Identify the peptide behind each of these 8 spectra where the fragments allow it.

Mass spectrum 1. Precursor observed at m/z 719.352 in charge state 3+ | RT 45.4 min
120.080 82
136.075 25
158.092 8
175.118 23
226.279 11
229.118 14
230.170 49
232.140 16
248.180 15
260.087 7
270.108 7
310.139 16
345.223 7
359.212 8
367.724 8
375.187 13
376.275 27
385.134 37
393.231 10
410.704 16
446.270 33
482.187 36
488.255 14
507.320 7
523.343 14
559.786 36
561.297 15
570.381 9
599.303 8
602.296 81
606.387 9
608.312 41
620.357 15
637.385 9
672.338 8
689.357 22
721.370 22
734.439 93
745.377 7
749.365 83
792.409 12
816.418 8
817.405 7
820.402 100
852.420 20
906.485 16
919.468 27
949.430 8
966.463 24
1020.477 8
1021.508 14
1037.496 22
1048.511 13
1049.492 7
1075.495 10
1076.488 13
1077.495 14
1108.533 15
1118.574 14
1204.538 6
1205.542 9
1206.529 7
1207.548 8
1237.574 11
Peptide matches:
1. (tmt)-EENFAVEAANYQDTIGR | 0.99
Explained intensity: 56%; Taxon: Homo sapiens; Precursor neutral mass: 2155.034 Da; Peptide ends: one end was not made by the enzyme; Residues whose order the peaks leave open: none
Peak annotations:
120.080 82 imm(F)
136.075 25 imm(Y)
158.092 8 y1-NH3
175.118 23 y1
226.279 11 none
229.118 14 VE internal
230.170 49 tag ion
232.140 16 y2
248.180 15 none
260.087 7 none
270.108 7 none
310.139 16 none
345.223 7 y3
359.212 8 b1
367.724 8 none
375.187 13 none
376.275 27 none
385.134 37 none
393.231 10 none
410.704 16 none
446.270 33 y4
482.187 36 none
488.255 14 b2
507.320 7 none
523.343 14 none
559.786 36 none
561.297 15 y5
570.381 9 none
599.303 8 none
602.296 81 b3
606.387 9 none
608.312 41 none
620.357 15 none
637.385 9 none
672.338 8 none
689.357 22 y6
721.370 22 a4
734.439 93 none
745.377 7 none
749.365 83 b4
792.409 12 a5
816.418 8 none
817.405 7 none
820.402 100 b5
852.420 20 y7
906.485 16 none
919.468 27 b6
949.430 8 y8-NH3
966.463 24 y8
1020.477 8 y9-NH3
1021.508 14 none
1037.496 22 y9
1048.511 13 b7
1049.492 7 none
1075.495 10 none
1076.488 13 none
1077.495 14 none
1108.533 15 y10
1118.574 14 none
1204.538 6 none
1205.542 9 none
1206.529 7 none
1207.548 8 none
1237.574 11 y11

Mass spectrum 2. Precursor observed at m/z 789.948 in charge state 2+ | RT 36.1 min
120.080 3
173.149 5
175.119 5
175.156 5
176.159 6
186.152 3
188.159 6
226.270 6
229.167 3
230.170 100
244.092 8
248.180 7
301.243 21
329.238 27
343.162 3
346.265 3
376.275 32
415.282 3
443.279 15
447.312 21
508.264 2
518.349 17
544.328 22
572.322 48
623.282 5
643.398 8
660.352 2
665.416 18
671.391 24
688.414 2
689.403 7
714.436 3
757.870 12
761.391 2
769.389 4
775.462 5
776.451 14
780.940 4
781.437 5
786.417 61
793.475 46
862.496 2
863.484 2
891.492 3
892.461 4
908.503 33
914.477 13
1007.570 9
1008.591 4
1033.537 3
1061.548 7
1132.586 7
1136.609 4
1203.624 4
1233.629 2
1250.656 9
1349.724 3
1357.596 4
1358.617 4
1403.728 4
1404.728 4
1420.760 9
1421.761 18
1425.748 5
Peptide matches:
1. (tmt)-VNEVN(deam)QFAAK(tmt) | 0.99
Explained intensity: 79%; Taxon: Homo sapiens; Precursor neutral mass: 1577.881 Da; Residues whose order the peaks leave open: none
Peak annotations:
120.080 3 imm(F)
173.149 5 none
175.119 5 none
175.156 5 none
176.159 6 none
186.152 3 none
188.159 6 none
226.270 6 none
229.167 3 none
230.170 100 tag ion
244.092 8 NE internal
248.180 7 none
301.243 21 a1
329.238 27 b1
343.162 3 NEV internal
346.265 3 none
376.275 32 y1
415.282 3 a2
443.279 15 b2
447.312 21 y2
508.264 2 none
518.349 17 y3
544.328 22 a3
572.322 48 b3
623.282 5 none
643.398 8 a4
660.352 2 none
665.416 18 y4
671.391 24 b4
688.414 2 none
689.403 7 none
714.436 3 none
757.870 12 none
761.391 2 none
769.389 4 b5-NH3
775.462 5 none
776.451 14 y5-NH3
780.940 4 precursor-H2O²⁺
781.437 5 precursor-NH3²⁺
786.417 61 b5
793.475 46 y5
862.496 2 none
863.484 2 none
891.492 3 none
892.461 4 none
908.503 33 y6
914.477 13 b6
1007.570 9 y7
1008.591 4 none
1033.537 3 none
1061.548 7 b7
1132.586 7 b8
1136.609 4 y8
1203.624 4 b9
1233.629 2 y9-NH3
1250.656 9 y9
1349.724 3 none
1357.596 4 none
1358.617 4 none
1403.728 4 none
1404.728 4 none
1420.760 9 none
1421.761 18 none
1425.748 5 none

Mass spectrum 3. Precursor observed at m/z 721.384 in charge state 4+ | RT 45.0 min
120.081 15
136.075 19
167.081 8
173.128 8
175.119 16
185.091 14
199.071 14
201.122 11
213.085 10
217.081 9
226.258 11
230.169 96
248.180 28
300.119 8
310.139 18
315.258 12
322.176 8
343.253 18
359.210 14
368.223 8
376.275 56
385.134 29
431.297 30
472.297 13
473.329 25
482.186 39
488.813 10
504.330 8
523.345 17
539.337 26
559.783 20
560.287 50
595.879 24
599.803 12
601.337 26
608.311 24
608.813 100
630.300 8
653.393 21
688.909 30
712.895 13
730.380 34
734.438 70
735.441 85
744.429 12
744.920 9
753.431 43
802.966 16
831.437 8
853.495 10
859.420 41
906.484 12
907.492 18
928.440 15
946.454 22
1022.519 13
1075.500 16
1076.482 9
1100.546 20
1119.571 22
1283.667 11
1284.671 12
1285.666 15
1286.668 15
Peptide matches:
1. (tmt)-EIEEESETTVEADLTDK(tmt)QK(tmt) with an M+1 precursor | 0.99
Explained intensity: 39%; Taxon: Homo sapiens; Precursor neutral mass: 2881.507 Da (M+1 peak); Residues whose order the peaks leave open: none
Peak annotations:
120.081 15 none
136.075 19 none
167.081 8 none
173.128 8 none
175.119 16 none
185.091 14 none
199.071 14 none
201.122 11 none
213.085 10 none
217.081 9 none
226.258 11 none
230.169 96 tag ion
248.180 28 none
300.119 8 none
310.139 18 none
315.258 12 none
322.176 8 none
343.253 18 none
359.210 14 b1
368.223 8 none
376.275 56 y1
385.134 29 none
431.297 30 y3²⁺
472.297 13 b2
473.329 25 none
482.186 39 none
488.813 10 y4²⁺
504.330 8 y2
523.345 17 none
539.337 26 y5²⁺
559.783 20 none
560.287 50 none
595.879 24 y6²⁺
599.803 12 none
601.337 26 b3
608.311 24 none
608.813 100 none
630.300 8 none
653.393 21 y7²⁺
688.909 30 y8²⁺
712.895 13 none
730.380 34 b4
734.438 70 none
735.441 85 none
744.429 12 y9-H2O²⁺
744.920 9 y9-NH3²⁺
753.431 43 y9²⁺
802.966 16 y10²⁺
831.437 8 none
853.495 10 y11²⁺
859.420 41 b5
906.484 12 none
907.492 18 none
928.440 15 b6-H2O
946.454 22 b6
1022.519 13 none
1075.500 16 b7
1076.482 9 none
1100.546 20 none
1119.571 22 none
1283.667 11 none
1284.671 12 none
1285.666 15 none
1286.668 15 none

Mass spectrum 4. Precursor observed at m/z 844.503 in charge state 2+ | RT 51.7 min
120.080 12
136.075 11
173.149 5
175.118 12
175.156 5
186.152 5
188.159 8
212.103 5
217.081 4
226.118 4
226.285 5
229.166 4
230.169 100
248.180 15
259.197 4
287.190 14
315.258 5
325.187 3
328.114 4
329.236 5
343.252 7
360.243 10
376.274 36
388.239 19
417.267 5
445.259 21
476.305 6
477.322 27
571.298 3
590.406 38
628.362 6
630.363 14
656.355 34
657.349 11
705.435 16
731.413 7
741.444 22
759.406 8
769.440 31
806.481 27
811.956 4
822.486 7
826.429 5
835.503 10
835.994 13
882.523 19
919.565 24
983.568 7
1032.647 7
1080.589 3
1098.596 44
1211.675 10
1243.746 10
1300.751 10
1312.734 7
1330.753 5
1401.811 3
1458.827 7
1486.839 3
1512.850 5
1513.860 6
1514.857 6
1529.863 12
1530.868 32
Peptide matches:
1. (tmt)-GTGPNILTDITK(tmt) | 0.99
Explained intensity: 69%; Taxon: Homo sapiens; Precursor neutral mass: 1686.991 Da; Peptide ends: one end was not made by the enzyme; Residues whose order the peaks leave open: P4-N5
Peak annotations:
120.080 12 none
136.075 11 none
173.149 5 none
175.118 12 none
175.156 5 none
186.152 5 none
188.159 8 none
212.103 5 PN internal
217.081 4 TD internal
226.118 4 none
226.285 5 none
229.166 4 none
230.169 100 tag ion
248.180 15 none
259.197 4 a1
287.190 14 b1
315.258 5 none
325.187 3 PNI internal
328.114 4 none
329.236 5 none
343.252 7 none
360.243 10 a2
376.274 36 y1
388.239 19 b2
417.267 5 a3
445.259 21 b3
476.305 6 none
477.322 27 y2
571.298 3 none
590.406 38 y3
628.362 6 a5
630.363 14 none
656.355 34 b5
657.349 11 none
705.435 16 y4
731.413 7 none
741.444 22 a6
759.406 8 none
769.440 31 b6
806.481 27 y5
811.956 4 none
822.486 7 none
826.429 5 none
835.503 10 precursor-H2O²⁺
835.994 13 precursor-NH3²⁺
882.523 19 b7
919.565 24 y6
983.568 7 b8
1032.647 7 y7
1080.589 3 b9-H2O
1098.596 44 b9
1211.675 10 b10
1243.746 10 y9
1300.751 10 none
1312.734 7 b11
1330.753 5 none
1401.811 3 y11
1458.827 7 none
1486.839 3 none
1512.850 5 none
1513.860 6 none
1514.857 6 none
1529.863 12 none
1530.868 32 none

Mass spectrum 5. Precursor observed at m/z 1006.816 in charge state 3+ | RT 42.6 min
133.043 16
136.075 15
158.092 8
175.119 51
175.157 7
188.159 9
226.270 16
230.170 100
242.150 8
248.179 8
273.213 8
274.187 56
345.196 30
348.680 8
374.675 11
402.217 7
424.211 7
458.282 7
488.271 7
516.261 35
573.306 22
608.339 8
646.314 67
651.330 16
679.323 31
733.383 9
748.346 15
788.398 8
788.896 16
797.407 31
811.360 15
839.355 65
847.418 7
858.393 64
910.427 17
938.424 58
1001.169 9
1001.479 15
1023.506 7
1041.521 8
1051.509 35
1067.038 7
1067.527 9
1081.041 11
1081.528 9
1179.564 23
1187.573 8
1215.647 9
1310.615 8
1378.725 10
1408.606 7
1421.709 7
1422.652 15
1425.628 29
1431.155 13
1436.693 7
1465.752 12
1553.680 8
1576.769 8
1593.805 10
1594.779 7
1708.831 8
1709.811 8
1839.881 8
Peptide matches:
1. (tmt)-N(deam)GNYC(cam)VLQMDQSYK(tmt)PDENEVR | 0.99
Explained intensity: 79%; Taxon: Homo sapiens; Precursor neutral mass: 3017.426 Da; Residues whose order the peaks leave open: P15-D16, E17-E19
Peak annotations:
133.043 16 imm(C(cam))
136.075 15 imm(Y)
158.092 8 y1-NH3
175.119 51 y1
175.157 7 none
188.159 9 none
226.270 16 none
230.170 100 tag ion
242.150 8 LQ internal
248.179 8 none
273.213 8 none
274.187 56 y2
345.196 30 b1
348.680 8 none
374.675 11 none
402.217 7 b2
424.211 7 none
458.282 7 none
488.271 7 a3
516.261 35 b3
573.306 22 none
608.339 8 none
646.314 67 y5
651.330 16 a4
679.323 31 b4
733.383 9 y10²⁺
748.346 15 none
788.398 8 y11-H2O²⁺
788.896 16 y11-NH3²⁺
797.407 31 y11²⁺
811.360 15 a5
839.355 65 b5
847.418 7 none
858.393 64 y7
910.427 17 a6
938.424 58 b6
1001.169 9 none
1001.479 15 none
1023.506 7 a7
1041.521 8 none
1051.509 35 b7
1067.038 7 none
1067.527 9 none
1081.041 11 none
1081.528 9 y16-H2O²⁺
1179.564 23 b8
1187.573 8 none
1215.647 9 y8
1310.615 8 b9
1378.725 10 y9
1408.606 7 b10-NH3
1421.709 7 none
1422.652 15 b20²⁺
1425.628 29 b10
1431.155 13 none
1436.693 7 none
1465.752 12 y10
1553.680 8 b11
1576.769 8 y11-NH3
1593.805 10 y11
1594.779 7 none
1708.831 8 y12
1709.811 8 none
1839.881 8 y13

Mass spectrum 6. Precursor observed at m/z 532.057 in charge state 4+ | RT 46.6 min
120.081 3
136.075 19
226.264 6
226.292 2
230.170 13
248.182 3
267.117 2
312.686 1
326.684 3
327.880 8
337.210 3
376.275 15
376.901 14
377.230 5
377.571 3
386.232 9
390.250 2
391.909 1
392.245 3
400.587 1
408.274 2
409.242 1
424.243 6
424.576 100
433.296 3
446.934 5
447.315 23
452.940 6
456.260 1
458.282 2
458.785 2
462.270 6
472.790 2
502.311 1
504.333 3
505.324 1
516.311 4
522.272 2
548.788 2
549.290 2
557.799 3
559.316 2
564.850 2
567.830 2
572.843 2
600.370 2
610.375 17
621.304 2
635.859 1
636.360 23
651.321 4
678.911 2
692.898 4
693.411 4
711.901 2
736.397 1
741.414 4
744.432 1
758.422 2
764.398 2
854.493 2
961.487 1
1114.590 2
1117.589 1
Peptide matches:
1. (tmt)-LDH(cam)K(tmt)FDLMYAK(tmt) | 0.75
2. other | 0.25
Precursor neutral mass: 2124.199 Da
Peak annotations:
120.081 3 imm(F)
136.075 19 imm(Y)
226.264 6 none
226.292 2 none
230.170 13 tag ion
248.182 3 none
267.117 2 none
312.686 1 none
326.684 3 b3²⁺
327.880 8 none
337.210 3 b4³⁺
376.275 15 y1
376.901 14 none
377.230 5 none
377.571 3 none
386.232 9 b5³⁺
390.250 2 none
391.909 1 none
392.245 3 none
400.587 1 none
408.274 2 none
409.242 1 none
424.243 6 none
424.576 100 b6³⁺
433.296 3 none
446.934 5 none
447.315 23 y2
452.940 6 none
456.260 1 none
458.282 2 b2
458.785 2 none
462.270 6 b7³⁺
472.790 2 none
502.311 1 none
504.333 3 none
505.324 1 none
516.311 4 none
522.272 2 none
548.788 2 none
549.290 2 none
557.799 3 none
559.316 2 none
564.850 2 none
567.830 2 none
572.843 2 none
600.370 2 none
610.375 17 y3
621.304 2 none
635.859 1 none
636.360 23 b6²⁺
651.321 4 none
678.911 2 none
692.898 4 b7²⁺
693.411 4 none
711.901 2 none
736.397 1 none
741.414 4 y4
744.432 1 none
758.422 2 b8²⁺
764.398 2 none
854.493 2 y5
961.487 1 none
1114.590 2 none
1117.589 1 none

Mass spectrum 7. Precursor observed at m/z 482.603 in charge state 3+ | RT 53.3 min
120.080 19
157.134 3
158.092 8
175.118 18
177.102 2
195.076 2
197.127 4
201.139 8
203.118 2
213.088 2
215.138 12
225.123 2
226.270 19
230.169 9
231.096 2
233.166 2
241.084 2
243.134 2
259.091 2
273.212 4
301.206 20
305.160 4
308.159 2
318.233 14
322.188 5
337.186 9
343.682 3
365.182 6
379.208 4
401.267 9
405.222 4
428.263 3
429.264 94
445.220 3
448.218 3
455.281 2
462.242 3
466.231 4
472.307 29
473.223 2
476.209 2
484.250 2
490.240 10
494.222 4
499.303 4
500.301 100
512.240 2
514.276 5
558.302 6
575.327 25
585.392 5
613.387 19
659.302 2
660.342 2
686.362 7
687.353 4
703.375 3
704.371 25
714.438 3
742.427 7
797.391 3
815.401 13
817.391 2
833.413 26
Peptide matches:
1. (tmt)-AQALEELT(-h2o)GFR | 0.90
Explained intensity: 79%; Taxon: Homo sapiens; Precursor neutral mass: 1444.787 Da; Residues whose order the peaks leave open: none
Peak annotations:
120.080 19 imm(F)
157.134 3 none
158.092 8 y1-NH3
175.118 18 y1
177.102 2 none
195.076 2 none
197.127 4 LT(-h2o) internal
201.139 8 none
203.118 2 none
213.088 2 none
215.138 12 LE-CO internal
225.123 2 LE-H2O internal
226.270 19 none
230.169 9 tag ion
231.096 2 EE-CO internal
233.166 2 none
241.084 2 EE-H2O internal
243.134 2 LE internal
259.091 2 EE internal
273.212 4 a1
301.206 20 b1
305.160 4 y2-NH3
308.159 2 none
318.233 14 none
322.188 5 y2
337.186 9 none
343.682 3 y6-H2O²⁺
365.182 6 none
379.208 4 y3
401.267 9 a2
405.222 4 none
428.263 3 none
429.264 94 b2
445.220 3 y4-NH3
448.218 3 none
455.281 2 none
462.242 3 y4
466.231 4 none
472.307 29 a3
473.223 2 none
476.209 2 none
484.250 2 none
490.240 10 none
494.222 4 none
499.303 4 none
500.301 100 b3
512.240 2 none
514.276 5 none
558.302 6 y5-NH3
575.327 25 y5
585.392 5 a4
613.387 19 b4
659.302 2 none
660.342 2 none
686.362 7 y6-H2O
687.353 4 none
703.375 3 none
704.371 25 y6
714.438 3 none
742.427 7 b5
797.391 3 none
815.401 13 y7-H2O
817.391 2 none
833.413 26 y7

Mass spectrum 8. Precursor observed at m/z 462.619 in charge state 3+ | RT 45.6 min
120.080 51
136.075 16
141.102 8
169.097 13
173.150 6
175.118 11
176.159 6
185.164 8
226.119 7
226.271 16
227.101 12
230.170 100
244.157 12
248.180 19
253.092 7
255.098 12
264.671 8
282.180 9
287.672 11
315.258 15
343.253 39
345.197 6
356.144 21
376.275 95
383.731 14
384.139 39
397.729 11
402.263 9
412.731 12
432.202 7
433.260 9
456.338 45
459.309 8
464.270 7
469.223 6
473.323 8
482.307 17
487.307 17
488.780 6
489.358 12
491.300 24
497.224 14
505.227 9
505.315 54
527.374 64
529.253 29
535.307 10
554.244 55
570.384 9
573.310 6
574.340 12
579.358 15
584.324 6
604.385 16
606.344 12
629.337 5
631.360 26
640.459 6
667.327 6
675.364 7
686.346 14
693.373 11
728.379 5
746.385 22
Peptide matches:
1. (tmt)-IIALDGDT(-h2o)K(tmt) | 0.85
2. other | 0.15
Explained intensity: 38%; Taxon: Homo sapiens; Precursor neutral mass: 1384.835 Da; Residues whose order the peaks leave open: none
Peak annotations:
120.080 51 none
136.075 16 none
141.102 8 none
169.097 13 none
173.150 6 none
175.118 11 none
176.159 6 none
185.164 8 none
226.119 7 none
226.271 16 none
227.101 12 none
230.170 100 tag ion
244.157 12 none
248.180 19 none
253.092 7 none
255.098 12 none
264.671 8 none
282.180 9 none
287.672 11 y3²⁺
315.258 15 a1
343.253 39 b1
345.197 6 none
356.144 21 none
376.275 95 y1
383.731 14 none
384.139 39 none
397.729 11 none
402.263 9 none
412.731 12 none
432.202 7 none
433.260 9 none
456.338 45 b2
459.309 8 y2
464.270 7 none
469.223 6 none
473.323 8 none
482.307 17 none
487.307 17 none
488.780 6 none
489.358 12 none
491.300 24 none
497.224 14 none
505.227 9 none
505.315 54 none
527.374 64 b3
529.253 29 none
535.307 10 none
554.244 55 none
570.384 9 none
573.310 6 none
574.340 12 y3
579.358 15 none
584.324 6 none
604.385 16 none
606.344 12 none
629.337 5 none
631.360 26 y4
640.459 6 b4
667.327 6 none
675.364 7 none
686.346 14 none
693.373 11 none
728.379 5 y5-H2O
746.385 22 y5

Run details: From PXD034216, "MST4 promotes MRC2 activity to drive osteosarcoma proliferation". The origin of the sample is Homo sapiens. Conditions of this sample: strain: SaOS-2; material: osteosarcoma cells; tmt mix: MST4 overexpression and empty vector control, three replicates each. Cleavage enzyme: trypsin. The spectra come from Orbitrap Fusion, and fragmentation was by HCD.